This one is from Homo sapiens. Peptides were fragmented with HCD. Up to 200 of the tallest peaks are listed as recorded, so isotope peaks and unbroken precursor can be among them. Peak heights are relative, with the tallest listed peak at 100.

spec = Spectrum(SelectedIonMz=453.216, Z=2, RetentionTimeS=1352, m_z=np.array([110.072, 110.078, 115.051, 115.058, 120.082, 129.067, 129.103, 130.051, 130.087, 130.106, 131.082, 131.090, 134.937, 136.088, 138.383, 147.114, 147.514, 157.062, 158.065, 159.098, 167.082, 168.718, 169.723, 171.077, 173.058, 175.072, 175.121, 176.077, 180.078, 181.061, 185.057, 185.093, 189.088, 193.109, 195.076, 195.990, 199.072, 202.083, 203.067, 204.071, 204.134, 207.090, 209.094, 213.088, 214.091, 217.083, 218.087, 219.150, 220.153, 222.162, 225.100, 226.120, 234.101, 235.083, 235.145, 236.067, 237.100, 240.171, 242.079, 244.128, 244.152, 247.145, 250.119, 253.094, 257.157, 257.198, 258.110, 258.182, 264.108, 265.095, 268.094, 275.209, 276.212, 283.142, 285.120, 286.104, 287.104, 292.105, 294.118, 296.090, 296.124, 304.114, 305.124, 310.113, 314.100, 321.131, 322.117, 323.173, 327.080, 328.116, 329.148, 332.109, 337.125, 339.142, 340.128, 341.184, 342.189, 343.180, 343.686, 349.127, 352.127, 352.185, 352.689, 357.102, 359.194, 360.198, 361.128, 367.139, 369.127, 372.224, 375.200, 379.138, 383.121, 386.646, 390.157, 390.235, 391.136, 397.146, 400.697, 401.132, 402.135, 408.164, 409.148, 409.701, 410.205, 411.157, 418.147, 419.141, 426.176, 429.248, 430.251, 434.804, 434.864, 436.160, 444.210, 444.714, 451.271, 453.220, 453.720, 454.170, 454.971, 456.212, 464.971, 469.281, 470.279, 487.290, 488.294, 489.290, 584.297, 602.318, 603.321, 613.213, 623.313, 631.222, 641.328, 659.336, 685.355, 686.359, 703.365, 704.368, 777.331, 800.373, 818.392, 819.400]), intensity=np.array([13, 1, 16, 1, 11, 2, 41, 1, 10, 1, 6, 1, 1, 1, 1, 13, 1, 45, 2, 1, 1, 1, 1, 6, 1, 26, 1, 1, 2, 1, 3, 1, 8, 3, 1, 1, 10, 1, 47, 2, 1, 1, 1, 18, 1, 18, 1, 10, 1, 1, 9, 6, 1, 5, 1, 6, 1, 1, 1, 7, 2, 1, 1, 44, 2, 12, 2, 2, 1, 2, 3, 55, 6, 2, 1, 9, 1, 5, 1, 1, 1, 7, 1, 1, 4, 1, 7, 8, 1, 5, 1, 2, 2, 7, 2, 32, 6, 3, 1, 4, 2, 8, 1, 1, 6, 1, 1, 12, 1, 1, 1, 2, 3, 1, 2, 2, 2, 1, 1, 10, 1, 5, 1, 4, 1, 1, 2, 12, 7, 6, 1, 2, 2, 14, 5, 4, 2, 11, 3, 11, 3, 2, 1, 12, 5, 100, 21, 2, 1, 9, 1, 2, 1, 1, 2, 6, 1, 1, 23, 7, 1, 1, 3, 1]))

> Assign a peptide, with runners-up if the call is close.
SN[Deamidated]TDPDKK (prob. 0.99)

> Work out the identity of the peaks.
mz,ion
129.10,y1-H2O
130.09,y1-NH3
130.11,y1-H2O M+1
131.09,y1-NH3 M+1
147.11,y1
175.07,a2
176.08,a2 M+1
185.06,b2-H2O
185.09,DP-CO internal
189.09,N[Deamidated]T-CO internal
199.07,N[Deamidated]T-H2O internal
203.07,b2
204.07,b2 M+1
213.09,DP internal
214.09,DP internal M+1
217.08,N[Deamidated]T internal
218.09,N[Deamidated]T internal M+1
235.15,y4-H2O²⁺
244.13,DK internal
244.15,y4²⁺
257.20,y2-H2O
258.18,y2-NH3
275.21,y2
276.21,y2 M+1
286.10,b3-H2O
304.11,b3
314.10,N[Deamidated]TD-H2O internal
328.12,DPD internal
332.11,N[Deamidated]TD internal
341.18,PDK internal
342.19,PDK internal M+1
343.18,y6-H2O²⁺
343.69,y6-H2O²⁺ M+1
352.19,y6²⁺
352.69,y6²⁺ M+1
372.22,y3-H2O
390.24,y3
400.70,y7-H2O²⁺
401.13,b4-H2O
402.14,b4-H2O M+1
409.70,y7²⁺
410.21,y7²⁺ M+1
419.14,b4
444.21,parent-H2O²⁺
444.71,parent-H2O²⁺ M+1
453.22,parent²⁺
453.72,parent²⁺ M+1
456.21,DPDK internal
469.28,y4-H2O
487.29,y4
488.29,y4 M+1
602.32,y5
603.32,y5 M+1
613.21,b6-H2O
631.22,b6
685.36,y6-H2O
686.36,y6-H2O M+1
703.37,y6
704.37,y6 M+1
800.37,y7-H2O
818.39,y7
819.40,y7 M+1

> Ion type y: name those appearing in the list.
y1, y2, y3, y4, y5, y6 and y7.